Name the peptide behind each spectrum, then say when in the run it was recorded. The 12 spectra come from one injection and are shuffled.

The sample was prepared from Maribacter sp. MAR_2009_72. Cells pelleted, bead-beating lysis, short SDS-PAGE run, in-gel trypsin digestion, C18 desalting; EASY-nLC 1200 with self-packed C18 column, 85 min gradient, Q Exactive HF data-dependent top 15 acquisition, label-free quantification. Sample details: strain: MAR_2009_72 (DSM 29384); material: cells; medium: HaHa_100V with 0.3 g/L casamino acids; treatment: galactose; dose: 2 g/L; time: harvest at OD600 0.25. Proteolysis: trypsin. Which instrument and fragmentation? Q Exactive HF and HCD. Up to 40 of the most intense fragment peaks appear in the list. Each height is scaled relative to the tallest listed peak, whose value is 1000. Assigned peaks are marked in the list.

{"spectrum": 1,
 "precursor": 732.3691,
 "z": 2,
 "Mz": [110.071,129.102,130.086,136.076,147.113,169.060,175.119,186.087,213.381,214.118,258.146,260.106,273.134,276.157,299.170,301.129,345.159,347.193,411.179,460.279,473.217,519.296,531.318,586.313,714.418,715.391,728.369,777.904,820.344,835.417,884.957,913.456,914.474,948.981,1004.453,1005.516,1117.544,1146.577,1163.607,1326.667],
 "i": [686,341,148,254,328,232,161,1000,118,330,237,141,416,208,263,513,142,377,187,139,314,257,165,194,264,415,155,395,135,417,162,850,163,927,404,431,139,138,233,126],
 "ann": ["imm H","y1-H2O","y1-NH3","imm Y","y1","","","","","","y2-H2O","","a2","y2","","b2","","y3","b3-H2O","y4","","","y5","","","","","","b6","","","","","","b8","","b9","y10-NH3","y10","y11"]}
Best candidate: HYQNNYLAIAEK
ID confidence: very strong, 99%
RT: 35.1 min

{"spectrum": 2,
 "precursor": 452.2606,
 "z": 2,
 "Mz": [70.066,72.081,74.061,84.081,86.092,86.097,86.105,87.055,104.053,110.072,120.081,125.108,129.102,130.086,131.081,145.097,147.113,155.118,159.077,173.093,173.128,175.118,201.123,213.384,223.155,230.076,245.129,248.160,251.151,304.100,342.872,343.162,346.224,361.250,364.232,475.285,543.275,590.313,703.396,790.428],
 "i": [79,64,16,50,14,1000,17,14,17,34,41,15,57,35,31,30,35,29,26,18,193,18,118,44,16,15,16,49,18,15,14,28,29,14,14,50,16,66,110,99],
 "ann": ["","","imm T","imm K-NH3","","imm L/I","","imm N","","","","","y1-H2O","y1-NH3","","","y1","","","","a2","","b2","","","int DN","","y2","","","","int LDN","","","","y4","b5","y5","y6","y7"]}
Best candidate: LSLDNLTK
ID confidence: very strong, 99%
RT: 45.3 min

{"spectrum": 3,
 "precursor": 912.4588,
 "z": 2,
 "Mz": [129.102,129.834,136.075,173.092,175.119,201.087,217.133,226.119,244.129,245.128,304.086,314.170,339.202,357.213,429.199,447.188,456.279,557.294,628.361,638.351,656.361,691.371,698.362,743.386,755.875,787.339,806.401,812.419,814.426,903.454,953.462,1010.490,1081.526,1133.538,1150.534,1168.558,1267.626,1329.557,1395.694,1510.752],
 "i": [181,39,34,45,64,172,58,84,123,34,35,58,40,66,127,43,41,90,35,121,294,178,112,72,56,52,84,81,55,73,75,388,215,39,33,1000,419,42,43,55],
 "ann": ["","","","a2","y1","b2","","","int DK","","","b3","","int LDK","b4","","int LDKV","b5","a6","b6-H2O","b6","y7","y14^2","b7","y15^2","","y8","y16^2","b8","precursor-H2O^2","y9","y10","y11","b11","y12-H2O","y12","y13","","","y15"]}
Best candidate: AELDKVSAGFDSTASGLR
ID confidence: very strong, 99%
RT: 48.1 min

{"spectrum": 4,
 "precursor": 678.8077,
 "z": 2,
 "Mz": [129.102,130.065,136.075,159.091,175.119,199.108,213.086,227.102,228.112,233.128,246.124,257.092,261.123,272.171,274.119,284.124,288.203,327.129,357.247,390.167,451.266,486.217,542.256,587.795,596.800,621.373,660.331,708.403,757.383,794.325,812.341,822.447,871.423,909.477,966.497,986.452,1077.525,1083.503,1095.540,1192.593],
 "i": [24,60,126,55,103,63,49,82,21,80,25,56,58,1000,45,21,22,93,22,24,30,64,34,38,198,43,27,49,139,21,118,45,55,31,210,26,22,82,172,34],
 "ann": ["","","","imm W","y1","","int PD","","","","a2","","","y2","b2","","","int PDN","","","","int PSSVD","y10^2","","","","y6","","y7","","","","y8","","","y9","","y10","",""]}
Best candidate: WSPDNPSSVDPR
ID confidence: strong, 90%
Looks chimeric with: YPEGSNSGLYLR [z=2] - b2 261.12, y2 288.20, b3 390.17, y3 451.27, y5 621.37, y6 708.40, y7 822.45, y8 909.48, y9 966.50, y10 1095.54, y11 1192.59
RT: 39.9 min

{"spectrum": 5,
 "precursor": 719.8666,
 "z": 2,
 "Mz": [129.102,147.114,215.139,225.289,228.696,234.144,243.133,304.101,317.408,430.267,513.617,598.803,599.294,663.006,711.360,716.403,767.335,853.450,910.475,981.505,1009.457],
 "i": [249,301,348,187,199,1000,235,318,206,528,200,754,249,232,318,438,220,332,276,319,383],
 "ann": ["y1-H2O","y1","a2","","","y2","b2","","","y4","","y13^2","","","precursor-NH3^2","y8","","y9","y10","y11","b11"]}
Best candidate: IETNAGHGAGTPVSK
ID confidence: very strong, 99%
RT: 15.6 min

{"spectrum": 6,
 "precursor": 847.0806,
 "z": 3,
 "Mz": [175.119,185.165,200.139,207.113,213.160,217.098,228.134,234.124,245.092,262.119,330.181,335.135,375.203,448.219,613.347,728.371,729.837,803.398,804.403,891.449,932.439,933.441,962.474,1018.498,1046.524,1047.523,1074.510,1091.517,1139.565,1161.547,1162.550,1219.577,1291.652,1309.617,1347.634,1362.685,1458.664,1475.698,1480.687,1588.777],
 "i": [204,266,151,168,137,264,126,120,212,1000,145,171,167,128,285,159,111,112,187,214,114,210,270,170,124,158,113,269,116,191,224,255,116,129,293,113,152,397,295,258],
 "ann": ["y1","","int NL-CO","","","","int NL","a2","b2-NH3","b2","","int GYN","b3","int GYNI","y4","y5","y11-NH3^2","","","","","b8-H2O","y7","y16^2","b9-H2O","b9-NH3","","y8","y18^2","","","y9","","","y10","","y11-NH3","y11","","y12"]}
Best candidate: FNLEGYNIIQQQEAYDFYKR
ID confidence: very strong, 99%
RT: 65.1 min

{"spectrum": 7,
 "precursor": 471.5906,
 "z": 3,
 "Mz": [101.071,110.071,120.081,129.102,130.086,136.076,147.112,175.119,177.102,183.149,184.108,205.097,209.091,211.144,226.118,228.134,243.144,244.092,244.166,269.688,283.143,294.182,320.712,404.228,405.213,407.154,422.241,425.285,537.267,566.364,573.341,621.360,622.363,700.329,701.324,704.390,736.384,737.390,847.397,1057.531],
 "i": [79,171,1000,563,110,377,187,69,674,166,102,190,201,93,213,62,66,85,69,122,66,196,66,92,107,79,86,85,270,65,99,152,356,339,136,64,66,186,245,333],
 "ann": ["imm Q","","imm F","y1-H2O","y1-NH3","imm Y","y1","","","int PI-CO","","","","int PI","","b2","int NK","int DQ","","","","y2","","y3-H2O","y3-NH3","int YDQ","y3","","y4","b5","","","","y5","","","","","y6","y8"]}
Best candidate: LNKPIFYDQFK
ID confidence: very strong, 99%
RT: 43.6 min

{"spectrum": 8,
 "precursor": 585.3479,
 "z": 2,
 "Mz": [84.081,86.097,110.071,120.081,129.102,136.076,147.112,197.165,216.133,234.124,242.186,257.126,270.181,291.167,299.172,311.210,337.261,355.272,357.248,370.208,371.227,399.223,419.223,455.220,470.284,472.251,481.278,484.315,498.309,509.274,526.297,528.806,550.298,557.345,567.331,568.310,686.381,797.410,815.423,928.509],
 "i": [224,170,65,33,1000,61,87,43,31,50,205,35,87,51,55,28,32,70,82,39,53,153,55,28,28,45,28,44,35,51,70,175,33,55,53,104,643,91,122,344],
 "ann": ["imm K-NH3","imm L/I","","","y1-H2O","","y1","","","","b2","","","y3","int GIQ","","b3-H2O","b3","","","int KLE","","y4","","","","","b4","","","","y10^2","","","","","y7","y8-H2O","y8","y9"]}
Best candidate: IKLEPGIQSGK
ID confidence: very strong, 99%
RT: 26.9 min

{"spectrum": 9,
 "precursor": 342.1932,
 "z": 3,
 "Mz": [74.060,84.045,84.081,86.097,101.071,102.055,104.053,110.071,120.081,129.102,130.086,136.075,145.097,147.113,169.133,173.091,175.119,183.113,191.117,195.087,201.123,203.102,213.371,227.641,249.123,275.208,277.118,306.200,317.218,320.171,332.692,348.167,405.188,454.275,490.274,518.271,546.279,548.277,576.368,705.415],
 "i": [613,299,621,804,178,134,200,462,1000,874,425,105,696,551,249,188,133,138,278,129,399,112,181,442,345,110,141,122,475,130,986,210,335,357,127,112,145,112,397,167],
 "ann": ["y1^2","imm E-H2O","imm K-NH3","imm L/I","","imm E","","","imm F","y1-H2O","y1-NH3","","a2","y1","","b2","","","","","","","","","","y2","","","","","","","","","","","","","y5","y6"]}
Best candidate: TAFETSLKK
ID confidence: very strong, 99%
RT: 22.5 min

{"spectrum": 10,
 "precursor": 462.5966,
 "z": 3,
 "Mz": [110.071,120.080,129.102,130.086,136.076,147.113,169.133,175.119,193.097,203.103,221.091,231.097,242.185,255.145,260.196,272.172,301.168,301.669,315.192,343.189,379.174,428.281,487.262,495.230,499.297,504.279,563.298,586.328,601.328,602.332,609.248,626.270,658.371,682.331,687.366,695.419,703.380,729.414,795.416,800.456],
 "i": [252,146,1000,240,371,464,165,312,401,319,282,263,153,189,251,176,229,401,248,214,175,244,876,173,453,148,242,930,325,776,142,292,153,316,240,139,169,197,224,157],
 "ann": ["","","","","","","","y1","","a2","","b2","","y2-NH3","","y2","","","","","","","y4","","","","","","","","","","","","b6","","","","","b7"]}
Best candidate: TELKNTLVTNPR
ID confidence: very strong, 99%
RT: 27.3 min

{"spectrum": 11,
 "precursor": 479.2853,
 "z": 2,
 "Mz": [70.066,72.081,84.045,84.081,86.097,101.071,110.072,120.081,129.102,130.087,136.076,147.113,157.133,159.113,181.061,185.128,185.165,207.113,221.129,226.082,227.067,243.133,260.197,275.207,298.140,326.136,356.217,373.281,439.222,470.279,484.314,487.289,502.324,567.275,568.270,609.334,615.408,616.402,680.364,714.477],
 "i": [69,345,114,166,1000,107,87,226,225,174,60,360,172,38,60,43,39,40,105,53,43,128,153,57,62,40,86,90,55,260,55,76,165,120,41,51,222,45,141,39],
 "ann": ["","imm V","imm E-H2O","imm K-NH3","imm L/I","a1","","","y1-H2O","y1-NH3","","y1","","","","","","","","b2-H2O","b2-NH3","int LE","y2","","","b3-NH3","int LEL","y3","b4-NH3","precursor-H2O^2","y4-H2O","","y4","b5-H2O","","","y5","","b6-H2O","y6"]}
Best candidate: QDVLELIK
ID confidence: very strong, 99%
RT: 56.9 min

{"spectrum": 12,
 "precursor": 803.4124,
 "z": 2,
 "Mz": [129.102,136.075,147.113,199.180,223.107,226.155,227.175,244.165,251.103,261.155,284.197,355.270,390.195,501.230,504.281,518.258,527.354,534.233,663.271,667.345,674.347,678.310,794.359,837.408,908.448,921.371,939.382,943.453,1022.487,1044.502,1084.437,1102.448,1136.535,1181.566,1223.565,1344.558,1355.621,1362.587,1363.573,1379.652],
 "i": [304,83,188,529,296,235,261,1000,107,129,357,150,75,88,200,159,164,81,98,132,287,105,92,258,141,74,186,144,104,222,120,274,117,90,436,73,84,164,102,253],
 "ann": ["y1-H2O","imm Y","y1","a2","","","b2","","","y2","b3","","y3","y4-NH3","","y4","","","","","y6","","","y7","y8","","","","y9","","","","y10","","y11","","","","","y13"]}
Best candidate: IIGVSNNAYGVQENK
ID confidence: very strong, 99%
Looks chimeric with: SYSSHTFEYPYPK [z=2] - y2 244.17, b2 251.10, y4 504.28, b6 663.27, y5 667.35, b8 939.38, y7 943.45, y8 1044.50, b9 1102.45, y9 1181.57, y11 1355.62
RT: 37.7 min